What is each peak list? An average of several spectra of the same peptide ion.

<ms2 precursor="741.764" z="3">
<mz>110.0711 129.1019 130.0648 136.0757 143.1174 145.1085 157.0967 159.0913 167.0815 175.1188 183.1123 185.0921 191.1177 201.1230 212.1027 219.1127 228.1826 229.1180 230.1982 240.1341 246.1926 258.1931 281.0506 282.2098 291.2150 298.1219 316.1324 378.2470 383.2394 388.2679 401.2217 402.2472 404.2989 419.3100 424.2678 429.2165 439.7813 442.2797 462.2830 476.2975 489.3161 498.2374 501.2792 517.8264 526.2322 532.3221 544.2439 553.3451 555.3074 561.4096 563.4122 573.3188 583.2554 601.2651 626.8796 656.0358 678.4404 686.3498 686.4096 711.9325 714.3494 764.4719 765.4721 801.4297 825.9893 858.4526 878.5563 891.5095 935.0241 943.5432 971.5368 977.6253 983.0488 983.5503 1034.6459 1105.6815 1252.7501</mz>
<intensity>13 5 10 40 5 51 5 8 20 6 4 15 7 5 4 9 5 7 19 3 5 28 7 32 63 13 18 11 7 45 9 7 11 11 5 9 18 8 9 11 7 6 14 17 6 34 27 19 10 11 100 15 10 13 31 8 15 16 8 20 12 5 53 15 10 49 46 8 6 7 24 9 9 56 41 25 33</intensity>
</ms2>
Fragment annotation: y1 +K(+144.10) (291.22), y2 +K(+144.10) (563.41), y2(2+) (282.21), y3 +D (678.44), y4 +S (765.47), y4(2+) (383.24), y5 +I (878.56), y5(2+) (439.78), y6 +V (977.63), y6(2+) (489.32), y7 +G (1034.65), y7(2+) (517.83), y8 +A (1105.68), y8(2+) (553.35), y9 +F (1252.75), y9(2+) (626.88), y11(2+) +GI (711.93), y13(2+) +LD (825.99), y14(2+) +M (891.51), y15(2+) +S (935.02), y16(2+) +P (983.55), y16(3+) (656.04), b1 +(+144.10)-I (258.19), b3 +PS (442.28), b4 +M (573.32), b5 +L (686.41), b6 +D (801.43), b7 +G (858.45), b8 +I (971.54), b3-H2O (424.27), b4-H2O (555.31), a1 (230.20), a8 (943.54), int. GV-CO (129.10), int. GV (157.10), int. PS-H2O (167.08), int. IS-H2O (183.11), int. PS (185.09), int. FA-CO (191.12), int. IS (201.12), int. FA (219.11), int. LD (229.12), int. PSM-H2O (298.12), int. PSM (316.13), int. PSML (429.22), int. PSMLD (544.24), int. PSMLDG (601.27), tag ion (145.11)
Call: (+144.10)-IPSMLDGIFAGVISDK(+144.10)K(+144.10)
Assignment confidence: very strong
Alternatives: none in contention
Modifications: an iTRAQ 4-plex tag on the N-terminus, an iTRAQ 4-plex tag on K16 and an iTRAQ 4-plex tag on K17; Formula: C93[13C]9H171N22[15N]3O27S; Intensity explained: 75%; Residues the ladder does not order: none

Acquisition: Biological source: Plasmodium falciparum. Dissociation method: HCD.